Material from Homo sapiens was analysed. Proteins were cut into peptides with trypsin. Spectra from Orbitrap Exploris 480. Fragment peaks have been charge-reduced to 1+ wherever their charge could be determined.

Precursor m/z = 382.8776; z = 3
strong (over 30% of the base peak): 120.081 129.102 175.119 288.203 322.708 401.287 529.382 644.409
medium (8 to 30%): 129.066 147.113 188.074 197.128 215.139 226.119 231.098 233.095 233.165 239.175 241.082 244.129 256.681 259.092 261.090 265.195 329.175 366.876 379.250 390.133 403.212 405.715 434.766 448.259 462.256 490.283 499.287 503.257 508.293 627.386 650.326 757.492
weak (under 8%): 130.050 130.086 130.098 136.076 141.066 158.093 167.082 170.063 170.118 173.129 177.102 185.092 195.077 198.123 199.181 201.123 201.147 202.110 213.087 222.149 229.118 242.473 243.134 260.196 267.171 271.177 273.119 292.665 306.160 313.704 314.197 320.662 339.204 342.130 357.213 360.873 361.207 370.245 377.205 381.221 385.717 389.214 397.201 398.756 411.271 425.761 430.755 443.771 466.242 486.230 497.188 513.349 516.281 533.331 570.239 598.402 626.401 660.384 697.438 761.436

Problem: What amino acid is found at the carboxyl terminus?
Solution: Arginine, written R.

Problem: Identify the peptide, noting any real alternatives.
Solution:
1. MEEIN(+0.98)KIIR 99%

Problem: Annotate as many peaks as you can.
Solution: [(644.41, "y(5)"), (401.29, "y(3)"), (175.12, "y(1)"), (288.20, "y(2)"), (529.38, "y(4)"), (322.71, "y(5)^2"), (499.29, "y(8)-H2O^2"), (233.10, "a(2)"), (259.09, "internal-EE"), (508.29, "y(8)^2"), (215.14, "internal-EI-CO"), (757.49, "y(6)"), (231.10, "internal-EE-CO"), (244.13, "internal-N(+0.98)K"), (261.09, "b(2)"), (434.77, "y(7)-H2O^2"), (241.08, "internal-EE-H2O"), (265.20, "y(4)^2"), (379.25, "y(6)^2"), (256.68, "y(4)-NH3^2"), (627.39, "y(5)-NH3"), (390.13, "b(3)"), (443.77, "y(7)^2"), (158.09, "y(1)-NH3"), (271.18, "y(2)-NH3"), (357.21, "internal-IN(+0.98)K"), (314.20, "y(5)-NH3^2"), (243.13, "internal-EI"), (201.12, "internal-IN(+0.98)-CO"), (201.15, "y(3)^2"), (377.21, "p-NH3^3"), (229.12, "internal-IN(+0.98)")]

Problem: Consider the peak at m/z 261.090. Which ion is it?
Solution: Ion b(2) is the peak at m/z 261.090: the first 2 residues (ME), charge 1+.

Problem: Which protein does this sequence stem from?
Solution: DNA repair protein RAD50 (RAD50, Q92878), residues 1140 to 1148.

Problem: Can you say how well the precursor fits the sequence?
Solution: The computed m/z is 382.8778; the error is therefore -0.4 ppm.

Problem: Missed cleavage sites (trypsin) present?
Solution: The count is 1, after K6.